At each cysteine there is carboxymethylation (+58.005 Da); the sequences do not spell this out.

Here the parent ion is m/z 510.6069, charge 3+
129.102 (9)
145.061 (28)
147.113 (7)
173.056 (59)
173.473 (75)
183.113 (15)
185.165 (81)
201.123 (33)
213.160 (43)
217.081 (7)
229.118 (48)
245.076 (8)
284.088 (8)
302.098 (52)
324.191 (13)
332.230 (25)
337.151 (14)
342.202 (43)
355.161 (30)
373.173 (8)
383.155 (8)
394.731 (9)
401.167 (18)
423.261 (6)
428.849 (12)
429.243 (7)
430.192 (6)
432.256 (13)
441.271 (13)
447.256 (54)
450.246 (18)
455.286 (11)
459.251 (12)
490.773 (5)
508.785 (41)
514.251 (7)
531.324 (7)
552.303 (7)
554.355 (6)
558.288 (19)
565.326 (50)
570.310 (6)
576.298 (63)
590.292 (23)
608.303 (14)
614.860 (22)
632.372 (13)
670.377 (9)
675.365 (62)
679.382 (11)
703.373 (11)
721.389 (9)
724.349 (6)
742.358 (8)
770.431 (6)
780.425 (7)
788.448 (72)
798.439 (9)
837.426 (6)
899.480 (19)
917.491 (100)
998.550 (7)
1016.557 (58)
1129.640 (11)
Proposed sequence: GDEVIVELVEN[Deamidated]GKK (0.99)
Mass error: +0.3 ppm; Bonds covered: 11 of 13; Measured neutral mass: 1528.799 Da; Residues whose order the peaks leave open: G1-D2, G12-K13
Identified fragments:
917.491	y8
185.165	internal VI-CO
788.448	y7
576.298	y5
675.365	y6
173.056	b2
1016.557	y9
447.256	y4
302.098	b3
565.326	y10^2
229.118	internal EV
213.160	internal VI
342.202	internal EVI
508.785	y9^2
201.123	internal EV-CO
145.061	a2
332.230	y3
614.860	y11^2
899.480	y8-H2O
558.288	y5-H2O
450.246	y8-H2O^2
401.167	b4
324.191	internal EVI-H2O
441.271	internal EVIV
459.251	y8^2
455.286	internal IVEL
679.382	y12^2
1129.640	y10
129.102	y1-H2O
670.377	y12-H2O^2
394.731	y7^2
245.076	internal DE
742.358	b7
383.155	b4-H2O
284.088	b3-H2O
373.173	a4
429.243	y4-H2O
514.251	b5
998.550	y9-H2O
147.113	y1
217.081	internal DE-CO
724.349	b7-H2O
430.192	internal EN[Deamidated]GK

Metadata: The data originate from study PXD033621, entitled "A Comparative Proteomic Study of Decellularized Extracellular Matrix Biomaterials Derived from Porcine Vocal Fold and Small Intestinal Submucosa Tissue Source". Organism of origin: Sus scrofa. Experimental condition: material: small intestinal submucosa; treatment: decellularized (commercial). The sample was digested using trypsin. MS instrument: Orbitrap Fusion.